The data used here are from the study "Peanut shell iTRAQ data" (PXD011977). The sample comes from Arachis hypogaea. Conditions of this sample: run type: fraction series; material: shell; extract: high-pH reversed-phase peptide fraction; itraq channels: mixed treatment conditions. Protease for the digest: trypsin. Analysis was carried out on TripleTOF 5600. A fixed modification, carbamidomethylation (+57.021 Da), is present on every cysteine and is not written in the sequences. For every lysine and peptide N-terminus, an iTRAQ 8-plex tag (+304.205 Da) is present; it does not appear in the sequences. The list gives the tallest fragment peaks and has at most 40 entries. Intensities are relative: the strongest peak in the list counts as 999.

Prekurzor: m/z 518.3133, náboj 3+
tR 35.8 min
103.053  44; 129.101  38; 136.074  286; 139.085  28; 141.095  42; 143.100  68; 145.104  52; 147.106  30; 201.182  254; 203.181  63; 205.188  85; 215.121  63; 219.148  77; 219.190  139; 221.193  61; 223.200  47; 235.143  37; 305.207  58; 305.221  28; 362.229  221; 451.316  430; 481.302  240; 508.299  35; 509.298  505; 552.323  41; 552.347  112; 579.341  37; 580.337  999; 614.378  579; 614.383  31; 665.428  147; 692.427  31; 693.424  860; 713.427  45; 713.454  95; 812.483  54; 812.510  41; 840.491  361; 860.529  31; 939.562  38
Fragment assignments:
451.32	y1+ +K
614.38	y2+ +Y
713.45	y3+ +V
860.53	y4+ +F
362.23	b1+ +G
509.30	b2+ +F
580.34	b3+ +A
693.42	b4+ +L
840.49	b5+ +F
939.56	b6+ +V
481.30	a2+
552.35	a3+
665.43	a4+
136.07	imm Y
Shortlist:
1. GFALFVYK (confident, 99%)
PTMs: only the fixed ones
Elemental formula: C63[13C]14H117N15[15N]2O16
Backbone bonds with an ion: 7 of 7
Measured neutral mass: 1551.918 Da